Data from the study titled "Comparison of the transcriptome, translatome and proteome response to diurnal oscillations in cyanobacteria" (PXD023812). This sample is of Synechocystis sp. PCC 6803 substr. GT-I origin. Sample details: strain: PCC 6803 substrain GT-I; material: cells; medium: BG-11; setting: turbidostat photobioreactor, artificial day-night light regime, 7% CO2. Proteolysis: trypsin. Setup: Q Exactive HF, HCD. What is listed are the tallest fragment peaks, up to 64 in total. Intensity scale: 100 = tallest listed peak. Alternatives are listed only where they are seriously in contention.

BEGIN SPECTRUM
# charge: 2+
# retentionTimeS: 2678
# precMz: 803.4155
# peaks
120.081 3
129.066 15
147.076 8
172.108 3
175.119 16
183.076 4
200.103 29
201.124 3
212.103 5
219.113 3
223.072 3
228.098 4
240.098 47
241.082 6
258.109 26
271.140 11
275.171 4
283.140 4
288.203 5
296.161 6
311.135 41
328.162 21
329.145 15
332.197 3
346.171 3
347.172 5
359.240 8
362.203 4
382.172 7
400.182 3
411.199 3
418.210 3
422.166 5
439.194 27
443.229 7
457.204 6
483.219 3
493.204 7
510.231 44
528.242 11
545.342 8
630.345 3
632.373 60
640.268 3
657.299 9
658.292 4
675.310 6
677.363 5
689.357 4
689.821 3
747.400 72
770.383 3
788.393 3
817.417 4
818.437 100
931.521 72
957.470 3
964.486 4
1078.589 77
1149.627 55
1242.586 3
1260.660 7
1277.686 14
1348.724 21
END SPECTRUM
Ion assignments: 818.437 y(8) | 1078.589 y(10) | 931.521 y(9) | 747.400 y(7) | 632.373 y(6) | 1149.627 y(11) | 240.098 b(2)-H2O | 510.231 b(5)-H2O | 311.135 b(3)-H2O | 200.103 QA internal | 439.194 b(4)-H2O | 258.109 b(2) | 328.162 QAQ internal | 1348.724 y(13) | 175.119 y(1) | 329.145 b(3) | 1277.686 y(12) | 528.242 b(5) | 271.140 AQA internal | 657.299 b(6)-H2O | 359.240 y(3) | 545.342 y(5) | 1260.660 y(12)-NH3 | 675.310 b(6) | 241.082 b(2)-NH3 | 457.204 b(4) | 347.172 QAF internal | 288.203 y(2) | 120.081 F immonium | 332.197 AFL internal | 219.113 AF internal | 770.383 b(7)-H2O | 630.345 y(12)-H2O++ | 172.108 QA-CO internal | 788.393 b(7) | 418.210 AQAF internal
Proposed peptide: EQAQAFLAN[Deamidated]SSVALR
Confidence: 99%
PTMs: deamidation on N9 | Calculated monoisotopic mass: 1604.8158 Da | Explained intensity: 86% | Cleavages seen: 12 of 14 | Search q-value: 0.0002 | From protein: Ssl1533 protein (ssl1533, P74778) | Taxon: Synechocystis sp. | Precursor neutral mass: 1604.816 Da | Order not fixed by the main ion series: E1-Q2, S11-V12